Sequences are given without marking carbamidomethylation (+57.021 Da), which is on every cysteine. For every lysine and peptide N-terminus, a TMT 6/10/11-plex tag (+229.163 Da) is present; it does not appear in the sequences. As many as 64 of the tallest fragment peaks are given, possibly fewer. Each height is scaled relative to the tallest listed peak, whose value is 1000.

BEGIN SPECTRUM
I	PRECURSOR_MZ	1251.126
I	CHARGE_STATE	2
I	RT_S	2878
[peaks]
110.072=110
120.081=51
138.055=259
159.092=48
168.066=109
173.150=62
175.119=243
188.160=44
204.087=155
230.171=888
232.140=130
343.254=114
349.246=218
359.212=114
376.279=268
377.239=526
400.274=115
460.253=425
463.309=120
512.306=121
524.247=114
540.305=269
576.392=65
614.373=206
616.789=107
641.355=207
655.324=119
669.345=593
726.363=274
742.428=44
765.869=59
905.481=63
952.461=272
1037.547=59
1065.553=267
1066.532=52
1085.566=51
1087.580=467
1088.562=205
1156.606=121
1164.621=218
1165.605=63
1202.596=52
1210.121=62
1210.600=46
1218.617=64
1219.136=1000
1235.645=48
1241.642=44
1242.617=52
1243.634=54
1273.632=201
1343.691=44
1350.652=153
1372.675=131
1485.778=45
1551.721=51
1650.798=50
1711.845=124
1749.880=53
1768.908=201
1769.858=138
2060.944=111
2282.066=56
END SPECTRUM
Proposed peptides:
1. FYEGPELVADSNVVLDTTM[Oxidation]R	0.99
PTMs: oxidation on M19
Elemental formula: C107[13C]4H174N25[15N]O37S
Explained intensity: 56%
Bond coverage: 13 of 19
Residues whose order the peaks leave open: P5-E6, S11-V13, L15-D16, T17-M19
Peaks accounted for: [(230.171, "intact tag"), (669.345, "b3"), (377.239, "b1"), (1087.580, "y10-CH4SO"), (460.253, "y4-CH4SO"), (726.363, "b4"), (952.461, "b6"), (540.305, "b2"), (1065.553, "b7"), (175.119, "y1"), (1164.621, "b8"), (349.246, "a1"), (641.355, "a3"), (1768.908, "y17-CH4SO"), (1273.632, "y12-CH4SO"), (1350.652, "b10"), (512.306, "a2"), (524.247, "y4"), (1037.547, "a7"), (1749.880, "b14"), (1242.617, "p-NH3²⁺"), (1202.596, "y11-CH4SO"), (120.081, "Imm-F"), (1650.798, "b13"), (1235.645, "b9")]

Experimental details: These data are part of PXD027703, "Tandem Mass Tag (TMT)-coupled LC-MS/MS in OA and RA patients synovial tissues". The sample under study is from Homo sapiens. Conditions of this sample: run type: fraction series; material: synovial tissue; mixed groups: rheumatoid arthritis pools and osteoarthritis pools; extract: high pH reversed-phase peptide fraction. Proteins were digested with trypsin. The instrument was Q Exactive, and the fragmentation method was HCD.